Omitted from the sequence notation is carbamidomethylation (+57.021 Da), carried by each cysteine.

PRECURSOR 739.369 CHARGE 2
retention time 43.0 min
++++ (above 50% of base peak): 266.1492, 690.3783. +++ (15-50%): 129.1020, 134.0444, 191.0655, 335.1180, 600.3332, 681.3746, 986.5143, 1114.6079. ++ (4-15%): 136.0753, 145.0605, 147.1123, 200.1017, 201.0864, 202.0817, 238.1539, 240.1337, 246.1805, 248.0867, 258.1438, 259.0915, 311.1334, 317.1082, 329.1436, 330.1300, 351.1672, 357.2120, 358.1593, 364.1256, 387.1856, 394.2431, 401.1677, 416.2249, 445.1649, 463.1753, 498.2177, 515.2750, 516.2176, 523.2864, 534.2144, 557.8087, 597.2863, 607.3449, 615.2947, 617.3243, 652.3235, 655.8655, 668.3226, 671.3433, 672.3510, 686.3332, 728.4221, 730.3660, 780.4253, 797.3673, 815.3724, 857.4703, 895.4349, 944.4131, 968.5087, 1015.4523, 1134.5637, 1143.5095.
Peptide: S(+79.97)PVKEEKPQEVK
Assignment confidence: 99%
Matched intensity: 59% | Backbone bonds with an ion: 9 of 11 | Residues the ladder does not order: P8-E10
Matched peaks: y1-H2O+ 129.1020, y1+ 147.1123, int(KE-H2O) 240.1337, y2+ 246.1805, int(KE) 258.1438, int(EE) 259.0915, b3-H3PO4+ 266.1492, y3-H2O+ 357.2120, b3+ 364.1256, int(KEE) 387.1856, b4-H3PO4+ 394.2431, b5-H3PO4+ 523.2864, y9++ 557.8087, y5+ 600.3332, y10++ 607.3449, b11-H3PO4++ 617.3243, b6-H3PO4+ 652.3235, y11++ 655.8655, precursor-H3PO4++ 690.3783, y6+ 728.4221, precursor-H2O++ 730.3660, b7-H3PO4+ 780.4253, y7+ 857.4703, y8-H2O+ 968.5087, y8+ 986.5143, y9+ 1114.6079

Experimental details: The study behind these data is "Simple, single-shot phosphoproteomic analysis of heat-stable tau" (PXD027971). Organisms in this study: Macaca mulatta and Rattus norvegicus. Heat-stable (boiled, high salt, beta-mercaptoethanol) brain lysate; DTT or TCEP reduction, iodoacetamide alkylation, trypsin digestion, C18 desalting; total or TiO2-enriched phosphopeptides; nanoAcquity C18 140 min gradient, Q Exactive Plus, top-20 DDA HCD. Sample details: material: dorsolateral prefrontal cortex; time: 15.5 years of age; age group: young; extract: heat-stable fraction, TiO2 phosphopeptide enrichment. The digestion used trypsin.